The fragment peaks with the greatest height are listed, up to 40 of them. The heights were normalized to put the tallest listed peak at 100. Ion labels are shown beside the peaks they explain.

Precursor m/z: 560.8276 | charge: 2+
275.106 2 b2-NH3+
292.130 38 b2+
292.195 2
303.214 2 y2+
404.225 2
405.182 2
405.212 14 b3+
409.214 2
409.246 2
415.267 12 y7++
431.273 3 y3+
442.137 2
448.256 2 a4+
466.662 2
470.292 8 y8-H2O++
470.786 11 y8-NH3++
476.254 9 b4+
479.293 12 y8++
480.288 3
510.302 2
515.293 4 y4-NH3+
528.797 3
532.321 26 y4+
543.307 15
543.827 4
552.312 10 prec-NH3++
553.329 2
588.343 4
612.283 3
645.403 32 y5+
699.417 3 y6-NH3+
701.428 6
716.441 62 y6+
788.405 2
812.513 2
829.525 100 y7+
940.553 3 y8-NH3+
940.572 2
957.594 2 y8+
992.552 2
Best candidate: YQLAITQRK
Estimated confidence: 99%
PTMs: none
Precursor mass error: +0.5 ppm
Share of listed intensity explained: 85%
Bond coverage: 7 of 8
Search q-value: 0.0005

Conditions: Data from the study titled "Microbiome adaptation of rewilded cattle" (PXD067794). The specimen is from Bos taurus. The sample: material: feces; setting: rewilded free-ranging herd, forest and coastal foraging; extract: microbial cell protein, in-gel tryptic digest. Proteins were subjected to digestion with trypsin. The measurements were made on timsTOF Pro.